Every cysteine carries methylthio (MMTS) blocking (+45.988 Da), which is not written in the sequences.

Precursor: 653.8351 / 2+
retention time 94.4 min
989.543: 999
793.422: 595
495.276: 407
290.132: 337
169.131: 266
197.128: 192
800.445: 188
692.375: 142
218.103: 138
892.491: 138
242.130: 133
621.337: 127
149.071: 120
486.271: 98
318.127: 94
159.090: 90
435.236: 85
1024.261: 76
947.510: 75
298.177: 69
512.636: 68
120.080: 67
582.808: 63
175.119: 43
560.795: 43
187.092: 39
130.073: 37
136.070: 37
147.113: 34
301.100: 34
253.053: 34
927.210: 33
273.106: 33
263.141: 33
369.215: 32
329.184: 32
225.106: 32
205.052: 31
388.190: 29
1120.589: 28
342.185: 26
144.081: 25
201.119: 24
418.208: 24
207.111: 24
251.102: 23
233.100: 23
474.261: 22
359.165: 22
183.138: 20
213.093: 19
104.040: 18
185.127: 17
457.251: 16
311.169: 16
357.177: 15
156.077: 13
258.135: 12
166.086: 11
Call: WMPVTASVPYR [confident, 99%]
Mods: none | Calculated monoisotopic mass: 1305.6540 Da | Precursor error: +1.3 ppm | Cleavage: one end was not made by the enzyme | Residues whose order the peaks leave open: S7-V8, P9-Y10
Ions assigned:
- immonium W, 159.090
- y1+, 175.119
- internal PV, 197.128
- a2+, 290.132
- internal PVT, 298.177
- y5++, 311.169
- b2+, 318.127
- internal PVTA, 369.215
- y3-NH3+, 418.208
- y3+, 435.236
- y9-H2O++, 486.271
- y9++, 495.276
- y10++, 560.795
- y5+, 621.337
- y6+, 692.375
- y7+, 793.422
- y8+, 892.491
- y9+, 989.543
- y10+, 1120.589

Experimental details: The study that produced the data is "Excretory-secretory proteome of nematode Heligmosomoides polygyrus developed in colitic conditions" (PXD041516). Sample from Heligmosomoides polygyrus bakeri. Sample conditions: material: excretory-secretory products; time: L4 stage (6 days post infection). Enzymatic digestion was performed using trypsin. Measurements were performed with LTQ Orbitrap Elite as the instrument.